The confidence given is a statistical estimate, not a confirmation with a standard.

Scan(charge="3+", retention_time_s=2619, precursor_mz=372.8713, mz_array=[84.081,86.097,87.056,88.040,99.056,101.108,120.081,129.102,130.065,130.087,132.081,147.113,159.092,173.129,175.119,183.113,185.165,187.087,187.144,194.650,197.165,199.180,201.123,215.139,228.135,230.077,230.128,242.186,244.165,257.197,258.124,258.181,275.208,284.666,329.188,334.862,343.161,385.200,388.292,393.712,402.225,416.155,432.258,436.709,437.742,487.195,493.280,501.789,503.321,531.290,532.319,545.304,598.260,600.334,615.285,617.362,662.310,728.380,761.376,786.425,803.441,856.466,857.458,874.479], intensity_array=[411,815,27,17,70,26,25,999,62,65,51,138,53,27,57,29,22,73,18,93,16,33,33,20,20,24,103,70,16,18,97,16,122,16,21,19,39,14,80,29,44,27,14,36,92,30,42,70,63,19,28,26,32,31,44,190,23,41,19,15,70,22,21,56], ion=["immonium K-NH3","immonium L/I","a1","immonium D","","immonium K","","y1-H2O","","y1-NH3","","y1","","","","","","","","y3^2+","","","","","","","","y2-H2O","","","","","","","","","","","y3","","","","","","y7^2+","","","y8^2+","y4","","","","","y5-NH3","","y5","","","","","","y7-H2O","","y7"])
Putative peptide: NKQENDKLK (0.90); alternatively NKQENDLKK (0.05)
Mods: none
Formula: C46H81N15O17
Explained intensity: 66%
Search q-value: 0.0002
Protein's organism: Homo sapiens

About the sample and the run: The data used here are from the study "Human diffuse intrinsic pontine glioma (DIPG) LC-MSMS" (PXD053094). The sample was taken from Homo sapiens. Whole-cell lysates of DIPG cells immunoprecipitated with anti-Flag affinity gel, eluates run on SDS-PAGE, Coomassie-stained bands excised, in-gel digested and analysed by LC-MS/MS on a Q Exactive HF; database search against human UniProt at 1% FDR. Sample conditions: material: anti-Flag immunoprecipitate from whole-cell lysate; extract: Flag affinity pull-down, SDS-PAGE gel bands. Cleaved with trypsin. These are HCD spectra acquired on Q Exactive HF.